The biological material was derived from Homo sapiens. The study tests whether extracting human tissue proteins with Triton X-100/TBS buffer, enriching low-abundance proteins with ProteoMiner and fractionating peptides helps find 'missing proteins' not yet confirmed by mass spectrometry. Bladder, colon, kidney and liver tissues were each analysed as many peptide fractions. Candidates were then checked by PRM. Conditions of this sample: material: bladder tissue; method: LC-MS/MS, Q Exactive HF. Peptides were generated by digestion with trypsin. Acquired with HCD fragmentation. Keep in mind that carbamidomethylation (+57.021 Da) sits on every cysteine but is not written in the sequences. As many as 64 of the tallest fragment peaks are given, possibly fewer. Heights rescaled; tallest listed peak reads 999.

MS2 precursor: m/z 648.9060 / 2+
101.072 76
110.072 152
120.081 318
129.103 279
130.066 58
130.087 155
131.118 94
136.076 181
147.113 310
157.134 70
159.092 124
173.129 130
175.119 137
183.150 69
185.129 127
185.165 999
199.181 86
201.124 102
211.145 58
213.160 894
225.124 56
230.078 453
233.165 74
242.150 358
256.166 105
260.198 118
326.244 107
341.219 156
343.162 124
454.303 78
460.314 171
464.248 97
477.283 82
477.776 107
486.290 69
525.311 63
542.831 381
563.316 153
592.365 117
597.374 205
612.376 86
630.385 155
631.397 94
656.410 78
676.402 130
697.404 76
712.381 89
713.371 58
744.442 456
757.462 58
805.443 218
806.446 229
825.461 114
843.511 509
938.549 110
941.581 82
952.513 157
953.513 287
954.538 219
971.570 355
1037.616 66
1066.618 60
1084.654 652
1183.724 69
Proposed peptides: {"IVLQVFHSLLK": "high"}
Modified residues: none
Chemical formula: C63H105N15O14
Precursor mass error: +0.7 ppm
Matched intensity: 65%
Bonds covered: 9 of 10
Species: Homo sapiens
Measured neutral mass: 1295.797 Da
Peak annotations: 101.072 imm(Q), 110.072 imm(H), 120.081 imm(F), 129.103 y1-H2O, 130.087 y1-NH3, 147.113 y1, 173.129 internal SL-CO, 185.165 a2, 201.124 internal SL, 213.160 b2, 242.150 internal LQ, 260.198 y2, 326.244 b3, 341.219 internal VLQ, 454.303 b4, 460.314 y4, 477.283 y8-H2O++, 477.776 y8-NH3++, 486.290 y8++, 542.831 y9++, 592.365 y10++, 597.374 y5, 744.442 y6, 843.511 y7, 954.538 y8-NH3, 971.570 y8, 1037.616 b9, 1084.654 y9, 1183.724 y10
Probably mixed in: DNLFEIVTTSR, 2+, precursor 647.84. Ions: 175.119 y1, 230.078 b2, 343.162 b3, 464.248 y4, 563.316 y5, 676.402 y6, 805.443 y7, 952.513 y8